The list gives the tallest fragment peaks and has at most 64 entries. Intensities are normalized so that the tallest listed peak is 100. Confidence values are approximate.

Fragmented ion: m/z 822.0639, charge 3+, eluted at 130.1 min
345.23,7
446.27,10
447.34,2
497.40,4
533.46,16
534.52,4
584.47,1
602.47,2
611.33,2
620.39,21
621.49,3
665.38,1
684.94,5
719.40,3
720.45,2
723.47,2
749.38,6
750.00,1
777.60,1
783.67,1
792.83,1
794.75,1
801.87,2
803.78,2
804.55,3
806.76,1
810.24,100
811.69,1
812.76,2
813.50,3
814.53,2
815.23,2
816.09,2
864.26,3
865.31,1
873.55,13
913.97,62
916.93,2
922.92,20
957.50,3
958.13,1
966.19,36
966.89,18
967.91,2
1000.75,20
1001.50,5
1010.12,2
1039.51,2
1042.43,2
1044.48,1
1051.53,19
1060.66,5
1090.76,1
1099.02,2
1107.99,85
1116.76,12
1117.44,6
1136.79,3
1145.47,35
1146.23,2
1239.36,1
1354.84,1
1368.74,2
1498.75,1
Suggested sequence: [TMT6plex]-MQSFNSDSLEEFTVSSTLGR (good)
Formula: C102[13C]4H167N26[15N]O38S; Explained intensity: 64%; Cleavages seen: 10 of 19; From protein: Speriolin-like protein (LOC115567659, A0A671UZT0); Residues whose order the peaks leave open: M1-D7, S8-E10, F12-T13
Fragment matches:
345.23,7 (y(3)+)
446.27,10 (y(4)+)
447.34,2 (y(4)+ isotope)
497.40,4 (?)
533.46,16 (y(5)+)
534.52,4 (y(5)+ isotope)
584.47,1 (?)
602.47,2 (y(6)-H2O+)
611.33,2 (?)
620.39,21 (y(6)+)
621.49,3 (y(6)+ isotope)
665.38,1 (?)
684.94,5 (b(10)++)
719.40,3 (y(7)+)
720.45,2 (y(7)+ isotope)
723.47,2 (?)
749.38,6 (b(11)++)
750.00,1 (?)
777.60,1 (?)
783.67,1 (?)
792.83,1 (?)
794.75,1 (?)
801.87,2 (?)
803.78,2 (?)
804.55,3 (?)
806.76,1 (?)
810.24,100 (?)
811.69,1 (?)
812.76,2 (?)
813.50,3 (?)
814.53,2 (?)
815.23,2 (?)
816.09,2 (?)
864.26,3 (?)
865.31,1 (?)
873.55,13 (b(13)++)
913.97,62 (b(14)-H2O++)
916.93,2 (?)
922.92,20 (b(14)++)
957.50,3 (b(15)-H2O++)
958.13,1 (?)
966.19,36 (b(15)++)
966.89,18 (?)
967.91,2 (?)
1000.75,20 (?)
1001.50,5 (?)
1010.12,2 (?)
1039.51,2 (b(7)+)
1042.43,2 (?)
1044.48,1 (?)
1051.53,19 (b(17)-H2O++)
1060.66,5 (b(17)++)
1090.76,1 (?)
1099.02,2 (?)
1107.99,85 (b(18)-H2O++)
1116.76,12 (b(18)++)
1117.44,6 (?)
1136.79,3 (b(19)-H2O++)
1145.47,35 (b(19)++)
1146.23,2 (?)
1239.36,1 (?)
1354.84,1 (?)
1368.74,2 (b(10)+)
1498.75,1 (?)

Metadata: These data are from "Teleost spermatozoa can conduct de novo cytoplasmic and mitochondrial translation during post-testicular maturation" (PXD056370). Sample from Sparus aurata. The protease here was trypsin. Fragmented using CID. The fragment scans are low resolution (about ±0.5 m/z).